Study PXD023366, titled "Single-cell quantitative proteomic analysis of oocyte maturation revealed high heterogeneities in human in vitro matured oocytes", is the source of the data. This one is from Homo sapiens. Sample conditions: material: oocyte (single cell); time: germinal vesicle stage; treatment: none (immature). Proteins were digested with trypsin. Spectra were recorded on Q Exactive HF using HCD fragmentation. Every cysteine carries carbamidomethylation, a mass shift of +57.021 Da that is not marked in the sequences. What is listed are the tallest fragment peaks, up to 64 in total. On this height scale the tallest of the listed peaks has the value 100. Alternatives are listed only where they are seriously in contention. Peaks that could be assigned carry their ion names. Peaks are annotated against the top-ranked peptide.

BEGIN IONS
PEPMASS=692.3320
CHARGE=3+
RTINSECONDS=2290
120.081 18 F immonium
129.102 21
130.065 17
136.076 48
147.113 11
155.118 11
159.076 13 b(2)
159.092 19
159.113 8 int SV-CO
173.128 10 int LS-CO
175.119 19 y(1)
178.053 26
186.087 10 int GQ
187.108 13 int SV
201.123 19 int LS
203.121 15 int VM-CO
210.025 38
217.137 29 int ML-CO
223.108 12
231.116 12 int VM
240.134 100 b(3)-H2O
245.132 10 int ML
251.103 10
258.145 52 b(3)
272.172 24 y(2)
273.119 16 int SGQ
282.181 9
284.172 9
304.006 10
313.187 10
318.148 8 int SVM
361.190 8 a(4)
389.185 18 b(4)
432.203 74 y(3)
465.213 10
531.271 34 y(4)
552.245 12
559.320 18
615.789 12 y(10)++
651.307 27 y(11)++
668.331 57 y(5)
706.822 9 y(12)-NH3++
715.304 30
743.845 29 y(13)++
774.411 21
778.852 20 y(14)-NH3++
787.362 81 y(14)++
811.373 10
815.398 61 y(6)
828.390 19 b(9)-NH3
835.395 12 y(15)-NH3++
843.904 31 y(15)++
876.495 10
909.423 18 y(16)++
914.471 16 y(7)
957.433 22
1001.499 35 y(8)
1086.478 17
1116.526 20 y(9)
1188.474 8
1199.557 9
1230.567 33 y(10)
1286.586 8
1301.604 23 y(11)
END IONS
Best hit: ASVMLSGQANDSVFHVCPR (confidence 0.99)
Chemical formula: C87H139N27O28S2; Theoretical neutral mass: 2073.9724 Da; Error: +0.8 ppm